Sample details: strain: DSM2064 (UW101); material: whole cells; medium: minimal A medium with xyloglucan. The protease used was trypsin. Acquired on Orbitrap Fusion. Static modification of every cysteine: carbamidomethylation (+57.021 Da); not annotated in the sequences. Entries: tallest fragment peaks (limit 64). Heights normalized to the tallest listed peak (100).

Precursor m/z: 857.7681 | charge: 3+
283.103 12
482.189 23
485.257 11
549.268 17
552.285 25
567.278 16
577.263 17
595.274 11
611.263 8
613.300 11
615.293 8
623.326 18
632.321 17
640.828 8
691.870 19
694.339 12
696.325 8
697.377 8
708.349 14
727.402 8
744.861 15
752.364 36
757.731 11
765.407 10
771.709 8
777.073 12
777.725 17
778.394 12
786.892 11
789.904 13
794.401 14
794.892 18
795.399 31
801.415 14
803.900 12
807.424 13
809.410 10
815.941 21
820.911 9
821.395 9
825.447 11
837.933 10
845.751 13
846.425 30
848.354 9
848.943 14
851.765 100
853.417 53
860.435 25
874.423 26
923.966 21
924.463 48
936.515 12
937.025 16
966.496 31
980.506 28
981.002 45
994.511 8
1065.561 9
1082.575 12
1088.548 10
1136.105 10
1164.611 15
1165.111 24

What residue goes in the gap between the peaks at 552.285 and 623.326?
For a gap of 71.041, the match is alanine (A), with residue mass 71.037.

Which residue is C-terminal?
That is lysine (K).

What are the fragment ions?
{"552.285": "y(5)", "623.326": "y(6)", "752.364": "y(7)", "853.417": "y(8)", "966.496": "y(9)", "1065.561": "y(10)", "640.828": "y(13)^2", "874.423": "y(17)^2", "923.966": "y(18)^2", "980.506": "y(19)^2", "1136.105": "y(22)^2", "757.731": "y(22)^3", "1164.611": "y(23)^2", "632.321": "y(13)-NH3^2", "283.103": "b(3)-H2O", "482.189": "b(5)-NH3", "595.274": "b(6)-NH3", "708.349": "b(7)-NH3", "807.424": "b(8)-NH3", "1088.548": "b(11)-NH3", "694.339": "b(14)-H2O^2", "744.861": "b(15)-H2O^2", "794.401": "b(16)-H2O^2", "794.892": "b(16)-NH3^2", "851.765": "parent-H2O^3", "795.399": "b(16)-NH3^2 iso1", "981.002": "y(19)^2 iso1", "1165.111": "y(23)^2 iso1"}

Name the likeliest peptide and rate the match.
QDGPTILVGHSWGGTVITEAGNHPK (99%)